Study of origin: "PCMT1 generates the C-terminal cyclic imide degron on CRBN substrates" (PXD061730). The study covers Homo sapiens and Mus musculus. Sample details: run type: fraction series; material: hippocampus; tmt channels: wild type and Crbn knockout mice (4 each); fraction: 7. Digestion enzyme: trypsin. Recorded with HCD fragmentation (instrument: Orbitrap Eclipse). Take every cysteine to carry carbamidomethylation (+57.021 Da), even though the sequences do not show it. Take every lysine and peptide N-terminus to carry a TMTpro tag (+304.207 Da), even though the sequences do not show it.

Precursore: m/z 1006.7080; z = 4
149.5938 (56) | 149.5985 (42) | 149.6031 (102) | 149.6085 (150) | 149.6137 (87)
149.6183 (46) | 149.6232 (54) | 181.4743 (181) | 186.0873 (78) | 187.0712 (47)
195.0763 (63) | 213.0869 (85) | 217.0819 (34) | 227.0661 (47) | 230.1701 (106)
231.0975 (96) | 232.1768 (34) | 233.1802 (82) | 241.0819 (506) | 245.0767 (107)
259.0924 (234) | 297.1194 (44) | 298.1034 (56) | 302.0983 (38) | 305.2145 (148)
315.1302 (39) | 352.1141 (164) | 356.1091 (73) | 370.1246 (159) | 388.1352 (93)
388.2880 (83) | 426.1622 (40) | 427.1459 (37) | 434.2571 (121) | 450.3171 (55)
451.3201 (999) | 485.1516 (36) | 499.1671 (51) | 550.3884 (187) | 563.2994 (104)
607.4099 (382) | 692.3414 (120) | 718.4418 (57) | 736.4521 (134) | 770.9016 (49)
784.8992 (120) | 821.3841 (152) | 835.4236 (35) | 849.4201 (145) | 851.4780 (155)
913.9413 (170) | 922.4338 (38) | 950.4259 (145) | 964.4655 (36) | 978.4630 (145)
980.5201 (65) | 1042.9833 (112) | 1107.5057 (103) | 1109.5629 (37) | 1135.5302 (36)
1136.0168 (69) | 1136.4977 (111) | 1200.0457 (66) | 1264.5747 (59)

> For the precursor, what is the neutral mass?
4022.803 Da, the result of (m/z minus 1.00728) times 4.

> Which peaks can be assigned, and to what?
451.3201 (y1); 550.3884 (y2); 607.4099 (y3); 736.4521 (y4); 851.4780 (y5); 980.5201 (y6); 1109.5629 (y7); 434.2571 (b1); 563.2994 (b2); 692.3414 (b3); 821.3841 (b4); 950.4259 (b5); 1136.4977 (b7); 784.8992 (b8^2+); 849.4201 (b9^2+); 913.9413 (b10^2+); 978.4630 (b11^2+); 1042.9833 (b12^2+); 1107.5057 (b13^2+); 1136.0168 (b14^2+); 1200.0457 (b15^2+); 1264.5747 (b16^2+); 718.4418 (y4-18); 922.4338 (a5); 186.0873 (int(GQ)); 187.0712 (int(EG)); 217.0819 (int(ED-28)); 227.0661 (int(ED-18)); 231.0975 (int(EE-28)); 241.0819 (int(EE-18)); 245.0767 (int(ED)); 259.0924 (int(EE)); 297.1194 (int(EGQ-18)); 302.0983 (int(DEG)); 315.1302 (int(EGQ)); 370.1246 (int(EEE-18)); 388.1352 (int(EEE)); 305.2145 (cleaved tag)

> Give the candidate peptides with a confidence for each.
{"EEEEEGEKEEEEEGQEEEEEEDEGVK": "99%"}